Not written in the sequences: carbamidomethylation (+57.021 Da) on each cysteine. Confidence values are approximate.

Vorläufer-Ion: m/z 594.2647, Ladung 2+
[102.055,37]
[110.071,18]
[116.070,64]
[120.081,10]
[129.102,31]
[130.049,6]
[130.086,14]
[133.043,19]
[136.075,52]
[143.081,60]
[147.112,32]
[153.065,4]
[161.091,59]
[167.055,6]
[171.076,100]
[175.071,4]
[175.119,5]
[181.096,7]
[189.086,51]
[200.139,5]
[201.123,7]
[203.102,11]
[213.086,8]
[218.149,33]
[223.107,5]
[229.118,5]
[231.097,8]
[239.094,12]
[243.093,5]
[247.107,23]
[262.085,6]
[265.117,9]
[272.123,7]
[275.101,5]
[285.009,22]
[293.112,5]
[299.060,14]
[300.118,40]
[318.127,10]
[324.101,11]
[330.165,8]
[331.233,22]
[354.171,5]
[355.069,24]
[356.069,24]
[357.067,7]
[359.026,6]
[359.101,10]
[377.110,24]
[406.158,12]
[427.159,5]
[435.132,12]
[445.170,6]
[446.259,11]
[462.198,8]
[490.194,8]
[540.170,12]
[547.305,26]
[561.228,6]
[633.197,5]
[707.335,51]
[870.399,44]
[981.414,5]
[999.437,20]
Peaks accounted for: 147.112 y1, 218.149 y2, 331.233 y3, 446.259 y4, 547.305 y5, 707.335 y6, 354.171 y6^2, 870.399 y7, 999.437 y8, 189.086 b2, 318.127 b3, 129.102 y1-H2O, 130.086 y1-NH3, 200.139 y2-H2O, 201.123 y2-NH3, 171.076 b2-H2O, 300.118 b3-H2O, 161.091 a2, 203.102 internal-TE-CO, 213.086 internal-TE-H2O, 229.118 internal-DI, 231.097 internal-TE, 262.085 internal-CT, 265.117 internal-EY-CO, 275.101 internal-EY-H2O, 293.112 internal-EY, 324.101 internal-YC, 330.165 internal-TDI, 359.101 internal-CTD-H2O, 377.110 internal-CTD, 490.194 internal-CTDI, 540.170 internal-YCTD, 102.055 E immonium, 133.043 C(cam) immonium, 136.075 Y immonium
Leading candidate: STEYCTDIAK (almost certain, 99%)
Chemical formula: C49H78N12O20S | Explained intensity: 67% | Cleavages seen: 8 of 9 | Order not shown by the fragments: S1-T2

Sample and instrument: The digesting enzyme was trypsin. Instrument = Q Exactive; fragmentation = HCD.